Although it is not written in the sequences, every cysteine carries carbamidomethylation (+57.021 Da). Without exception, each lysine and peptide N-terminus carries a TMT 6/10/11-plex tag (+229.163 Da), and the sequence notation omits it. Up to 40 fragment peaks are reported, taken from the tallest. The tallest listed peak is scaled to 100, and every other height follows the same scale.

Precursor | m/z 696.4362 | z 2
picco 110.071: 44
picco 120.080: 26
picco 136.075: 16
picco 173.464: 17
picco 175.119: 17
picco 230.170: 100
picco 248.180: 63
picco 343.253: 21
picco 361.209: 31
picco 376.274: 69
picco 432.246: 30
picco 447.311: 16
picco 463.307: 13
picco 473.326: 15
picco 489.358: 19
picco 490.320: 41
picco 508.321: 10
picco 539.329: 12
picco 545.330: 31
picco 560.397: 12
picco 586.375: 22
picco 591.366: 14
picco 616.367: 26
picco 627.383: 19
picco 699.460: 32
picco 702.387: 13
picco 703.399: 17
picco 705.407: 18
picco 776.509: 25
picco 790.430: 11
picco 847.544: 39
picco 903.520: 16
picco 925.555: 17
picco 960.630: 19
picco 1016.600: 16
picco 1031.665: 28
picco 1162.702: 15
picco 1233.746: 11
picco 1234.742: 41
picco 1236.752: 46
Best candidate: MALASSLLK
Estimated probability: 99%
Could also be: none in contention
Monoisotopic mass: 1390.8624 Da
Share of listed intensity explained: 45%
Bond coverage: 8 of 8
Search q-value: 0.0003
Source protein: holo-[acyl-carrier-protein] synthase (CTHT_0015130, G0S1X0)
Protein positions: 1-9
Species: Chaetomium thermophilum
Precursor neutral mass: 1390.858 Da
Peak annotations: 230.17 intact tag | 361.21 b1 | 376.27 y1 | 432.25 b2 | 489.36 y2 | 545.33 b3 | 616.37 b4 | 703.40 b5 | 776.51 y5 | 790.43 b6 | 847.54 y6 | 903.52 b7 | 960.63 y7 | 1016.60 b8 | 1031.67 y8

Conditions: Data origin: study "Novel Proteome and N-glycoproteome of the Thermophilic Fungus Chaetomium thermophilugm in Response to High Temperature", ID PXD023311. Organism(s): Thermochaetoides thermophila. Sample details: strain: CGMCC 3.17990; material: mycelium; medium: CCM medium; time: 3 days growth; temperature: 30, 50 and 55 °C mixed in one TMT set; fraction: 18. Proteolytic enzyme: trypsin. MS2 spectra: HCD, acquired on Q Exactive Plus.